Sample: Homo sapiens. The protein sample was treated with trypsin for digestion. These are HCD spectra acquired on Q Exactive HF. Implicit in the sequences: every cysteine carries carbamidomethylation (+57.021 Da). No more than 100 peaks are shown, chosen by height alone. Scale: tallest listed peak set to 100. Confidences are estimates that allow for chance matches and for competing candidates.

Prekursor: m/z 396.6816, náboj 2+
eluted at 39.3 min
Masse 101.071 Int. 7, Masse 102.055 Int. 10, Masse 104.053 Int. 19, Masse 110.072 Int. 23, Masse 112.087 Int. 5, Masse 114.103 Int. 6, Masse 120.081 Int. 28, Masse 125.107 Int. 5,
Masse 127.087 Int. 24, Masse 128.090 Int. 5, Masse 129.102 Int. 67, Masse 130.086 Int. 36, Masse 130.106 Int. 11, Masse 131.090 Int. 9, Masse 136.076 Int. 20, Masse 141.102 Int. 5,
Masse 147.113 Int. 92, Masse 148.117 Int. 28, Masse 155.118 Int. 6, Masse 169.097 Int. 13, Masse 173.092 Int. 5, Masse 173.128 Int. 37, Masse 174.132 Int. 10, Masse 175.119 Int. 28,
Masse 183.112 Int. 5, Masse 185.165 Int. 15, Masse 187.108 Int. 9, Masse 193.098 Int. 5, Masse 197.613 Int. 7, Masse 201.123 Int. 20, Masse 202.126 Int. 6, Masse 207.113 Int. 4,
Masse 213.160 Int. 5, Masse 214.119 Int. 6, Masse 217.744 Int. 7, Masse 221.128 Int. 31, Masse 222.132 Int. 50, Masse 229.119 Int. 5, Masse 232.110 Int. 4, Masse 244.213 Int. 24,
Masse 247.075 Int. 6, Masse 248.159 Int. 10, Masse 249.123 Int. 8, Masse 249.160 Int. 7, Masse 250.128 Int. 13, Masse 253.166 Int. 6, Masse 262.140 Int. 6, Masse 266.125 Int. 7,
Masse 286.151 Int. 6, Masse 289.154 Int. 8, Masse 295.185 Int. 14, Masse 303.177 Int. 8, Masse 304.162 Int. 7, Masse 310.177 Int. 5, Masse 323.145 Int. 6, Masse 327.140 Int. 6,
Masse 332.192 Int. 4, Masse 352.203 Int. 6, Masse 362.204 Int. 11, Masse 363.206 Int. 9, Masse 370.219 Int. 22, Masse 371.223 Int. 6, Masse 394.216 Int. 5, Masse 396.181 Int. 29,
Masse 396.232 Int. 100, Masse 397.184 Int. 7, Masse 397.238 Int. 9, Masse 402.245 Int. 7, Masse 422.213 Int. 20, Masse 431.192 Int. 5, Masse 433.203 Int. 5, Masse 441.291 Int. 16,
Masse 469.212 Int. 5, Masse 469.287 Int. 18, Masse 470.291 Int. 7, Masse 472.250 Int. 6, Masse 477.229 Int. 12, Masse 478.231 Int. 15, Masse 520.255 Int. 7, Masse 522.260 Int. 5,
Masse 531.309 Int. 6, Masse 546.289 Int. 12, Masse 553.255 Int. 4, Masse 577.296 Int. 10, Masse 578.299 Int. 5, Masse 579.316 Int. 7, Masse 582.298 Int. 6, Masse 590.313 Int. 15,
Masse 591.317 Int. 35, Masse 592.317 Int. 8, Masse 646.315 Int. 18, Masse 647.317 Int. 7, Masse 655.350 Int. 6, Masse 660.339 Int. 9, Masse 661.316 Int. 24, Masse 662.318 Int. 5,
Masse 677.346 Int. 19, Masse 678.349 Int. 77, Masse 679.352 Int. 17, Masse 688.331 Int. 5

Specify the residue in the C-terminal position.
Lysine, K.

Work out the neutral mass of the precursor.
791.349 Da [(m/z − 1.00728) × 2].

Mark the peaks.
147.113 → y1 +K
262.140 → y2 +D
433.203 → y4 +NG
546.289 → y5 +L
661.316 → y6 +D
247.075 → b2 +MD
129.102 → y1-18
130.086 → y1-17
104.053 → imm M
130.106 → y1-18 M+1
131.090 → y1-17 M+1
148.117 → y1 M+1
662.318 → y6 M+1

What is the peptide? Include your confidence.
MDLNGDK
Assignment confidence: 0.98

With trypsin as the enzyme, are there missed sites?
Missed sites: 0.

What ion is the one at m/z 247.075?
The signal at m/z 247.075 is annotated b2: the first 2 residues (MD), charge 1+.